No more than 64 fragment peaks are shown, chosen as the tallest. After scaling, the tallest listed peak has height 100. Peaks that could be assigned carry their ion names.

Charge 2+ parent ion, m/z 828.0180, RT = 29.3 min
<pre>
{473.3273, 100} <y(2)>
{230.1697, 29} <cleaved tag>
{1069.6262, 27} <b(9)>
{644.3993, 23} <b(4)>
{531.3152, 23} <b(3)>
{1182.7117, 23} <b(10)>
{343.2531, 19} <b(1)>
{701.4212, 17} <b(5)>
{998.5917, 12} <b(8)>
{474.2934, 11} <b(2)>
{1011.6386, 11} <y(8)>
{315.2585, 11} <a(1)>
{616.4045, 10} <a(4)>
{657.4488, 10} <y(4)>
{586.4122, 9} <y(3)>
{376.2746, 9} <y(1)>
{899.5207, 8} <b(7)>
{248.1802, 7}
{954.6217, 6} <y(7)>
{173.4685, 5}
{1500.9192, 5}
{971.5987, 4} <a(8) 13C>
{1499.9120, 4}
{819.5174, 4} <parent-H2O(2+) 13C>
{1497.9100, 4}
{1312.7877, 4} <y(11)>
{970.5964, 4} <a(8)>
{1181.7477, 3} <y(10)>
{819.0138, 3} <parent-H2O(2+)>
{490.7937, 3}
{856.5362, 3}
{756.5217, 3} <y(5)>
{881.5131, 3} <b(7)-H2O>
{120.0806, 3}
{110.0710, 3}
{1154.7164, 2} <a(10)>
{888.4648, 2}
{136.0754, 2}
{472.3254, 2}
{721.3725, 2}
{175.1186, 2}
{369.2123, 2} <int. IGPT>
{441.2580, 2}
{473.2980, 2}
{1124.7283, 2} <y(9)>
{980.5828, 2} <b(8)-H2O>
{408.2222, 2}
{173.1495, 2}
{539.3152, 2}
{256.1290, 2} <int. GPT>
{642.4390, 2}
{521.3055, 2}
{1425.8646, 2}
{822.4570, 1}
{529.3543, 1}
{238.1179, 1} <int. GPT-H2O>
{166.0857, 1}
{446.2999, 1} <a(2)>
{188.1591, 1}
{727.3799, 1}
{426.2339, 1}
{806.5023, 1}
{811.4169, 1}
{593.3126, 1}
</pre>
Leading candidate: (tmt)-IMGIGPTVAIPK(tmt)
Match confidence: 0.99
Mass error: -2.6 ppm
Matched intensity: 84%
Cleavages seen: 10 of 11
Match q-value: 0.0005
Residues whose order the peaks leave open: P6-T7

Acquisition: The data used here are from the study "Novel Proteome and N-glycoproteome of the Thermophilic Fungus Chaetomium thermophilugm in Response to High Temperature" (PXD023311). The biological source of the sample is Thermochaetoides thermophila. Recorded for this sample: strain: CGMCC 3.17990; material: mycelium; medium: CCM medium; time: 3 days growth; temperature: 30, 50 and 55 °C mixed in one TMT set; fraction: 16. Digestion of the proteins employed trypsin. Instrument = Q Exactive Plus; fragmentation = HCD.